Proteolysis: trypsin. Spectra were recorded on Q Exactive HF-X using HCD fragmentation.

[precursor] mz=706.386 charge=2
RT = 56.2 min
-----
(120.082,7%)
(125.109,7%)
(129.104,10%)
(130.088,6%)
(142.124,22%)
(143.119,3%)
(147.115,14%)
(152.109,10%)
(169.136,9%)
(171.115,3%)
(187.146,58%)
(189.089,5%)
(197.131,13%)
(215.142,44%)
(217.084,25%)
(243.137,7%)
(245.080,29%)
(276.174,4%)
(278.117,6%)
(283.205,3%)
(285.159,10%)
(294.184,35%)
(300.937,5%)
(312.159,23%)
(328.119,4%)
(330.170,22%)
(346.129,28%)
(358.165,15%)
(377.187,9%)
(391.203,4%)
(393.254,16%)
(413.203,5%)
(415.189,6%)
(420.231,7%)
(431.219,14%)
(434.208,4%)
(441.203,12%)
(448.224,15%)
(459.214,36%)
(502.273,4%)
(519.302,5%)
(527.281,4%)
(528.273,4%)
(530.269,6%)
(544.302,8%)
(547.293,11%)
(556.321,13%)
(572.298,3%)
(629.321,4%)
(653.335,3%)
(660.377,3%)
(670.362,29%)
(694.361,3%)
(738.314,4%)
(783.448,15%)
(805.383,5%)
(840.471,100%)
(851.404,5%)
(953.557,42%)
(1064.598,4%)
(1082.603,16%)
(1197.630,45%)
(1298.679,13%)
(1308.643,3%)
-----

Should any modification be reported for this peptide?
No modification to report.

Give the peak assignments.
120.082: F immonium
129.104: y1-H2O
130.088: y1-NH3
143.119: internal-LG-CO
147.115: y1
171.115: internal-LG
187.146: a2
189.089: internal-TD-CO
197.131: b2-H2O
215.142: b2
217.084: internal-TD
243.137: internal-EL
245.080: internal-DE
276.174: y2-H2O
278.117: internal-NY
285.159: internal-GIN
294.184: y2
312.159: b3-H2O
328.119: internal-TDE-H2O
330.170: b3
346.129: internal-TDE
358.165: internal-DEL
377.187: internal-NYV
391.203: internal-INY
393.254: y3
415.189: internal-DELG
431.219: a4
441.203: b4-H2O
448.224: internal-GINY
459.214: b4
544.302: a5
556.321: y4
572.298: b5
629.321: b6
653.335: y5-NH3
670.362: y5
783.448: y6
840.471: y7
953.557: y8
1064.598: y9-H2O
1082.603: y9
1197.630: y10
1298.679: y11

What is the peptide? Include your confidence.
1. LTDELGINYVFK 0.99

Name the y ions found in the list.
y1, y2, y3, y4, y5, y6, y7, y8, y9, y10 and y11.

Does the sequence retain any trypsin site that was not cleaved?
Zero.